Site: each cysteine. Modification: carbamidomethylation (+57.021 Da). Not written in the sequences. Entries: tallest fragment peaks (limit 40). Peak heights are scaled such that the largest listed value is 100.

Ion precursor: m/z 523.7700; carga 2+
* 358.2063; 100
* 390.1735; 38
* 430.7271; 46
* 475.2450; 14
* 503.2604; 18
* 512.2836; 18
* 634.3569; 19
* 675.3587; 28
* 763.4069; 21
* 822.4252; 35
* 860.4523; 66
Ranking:
1) WPEYIPNK [0.50]
2) WPEYLPNK [0.50]
These differ only by I and L, which have the same mass.
Precursor neutral mass: 1045.525 Da
Assigned peaks for the leading candidate: 358.2063 y3; 430.7271 y7²⁺; 634.3569 y5; 763.4069 y6; 860.4523 y7

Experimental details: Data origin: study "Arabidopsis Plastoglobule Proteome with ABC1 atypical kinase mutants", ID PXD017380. The analysed material came from Arabidopsis thaliana. Sample details: strain: Col-0; time: 2.5 weeks growth; medium: soil, 16 hour photoperiod. Cleaved with trypsin. Instrument | Q Exactive.